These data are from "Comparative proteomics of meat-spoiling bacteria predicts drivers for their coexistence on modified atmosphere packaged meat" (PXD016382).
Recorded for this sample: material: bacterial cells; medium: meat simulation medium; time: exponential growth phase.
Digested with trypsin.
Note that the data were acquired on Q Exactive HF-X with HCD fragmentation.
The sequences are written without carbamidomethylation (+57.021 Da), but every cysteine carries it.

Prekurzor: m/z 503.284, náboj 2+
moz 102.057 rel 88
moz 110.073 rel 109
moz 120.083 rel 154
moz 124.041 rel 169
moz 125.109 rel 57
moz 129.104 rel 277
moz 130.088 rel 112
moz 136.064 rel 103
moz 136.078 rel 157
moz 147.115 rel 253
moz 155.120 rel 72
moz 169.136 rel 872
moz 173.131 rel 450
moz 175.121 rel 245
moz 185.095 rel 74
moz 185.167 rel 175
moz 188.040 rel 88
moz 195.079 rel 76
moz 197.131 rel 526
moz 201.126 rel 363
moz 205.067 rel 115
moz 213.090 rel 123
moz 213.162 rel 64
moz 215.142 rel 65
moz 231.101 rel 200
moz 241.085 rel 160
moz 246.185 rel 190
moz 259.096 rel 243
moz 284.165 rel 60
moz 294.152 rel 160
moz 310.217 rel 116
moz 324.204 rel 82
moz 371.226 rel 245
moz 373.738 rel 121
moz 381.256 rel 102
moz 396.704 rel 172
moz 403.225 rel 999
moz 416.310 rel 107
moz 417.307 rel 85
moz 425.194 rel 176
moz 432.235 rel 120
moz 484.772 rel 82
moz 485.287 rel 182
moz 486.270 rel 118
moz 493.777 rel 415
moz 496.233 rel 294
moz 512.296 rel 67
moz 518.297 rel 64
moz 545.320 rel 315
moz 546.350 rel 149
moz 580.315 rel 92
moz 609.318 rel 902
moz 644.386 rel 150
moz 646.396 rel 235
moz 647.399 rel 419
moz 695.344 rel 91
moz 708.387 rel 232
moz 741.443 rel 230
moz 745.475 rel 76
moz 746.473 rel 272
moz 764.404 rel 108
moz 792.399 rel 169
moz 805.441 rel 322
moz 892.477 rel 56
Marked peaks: y1 (147.115), y2 (294.152), y3 (425.194), y4 (496.233), y5 (609.318), y6 (708.387), y7 (805.441), y7 2+ (403.225), y8 (892.477), b2 (201.126), y1-H2O (129.104), y1-NH3 (130.088), y4-CH4SO (432.235), y5-CH4SO (545.320), y6-CH4SO (644.386), y7-CH4SO (741.443), y7-CH4SO 2+ (371.226), a2 (173.131), int. SPV (284.165), int. PVL (310.217), int. PVLA (381.256), int. PVLAM (512.296)
Top hit: LSPVLAMM[Oxidation]K
Chance of being right: 95%
Calculated monoisotopic mass: 1004.5399 Da
Backbone bonds with an ion: 8 of 8
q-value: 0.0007
Order taken from the database: none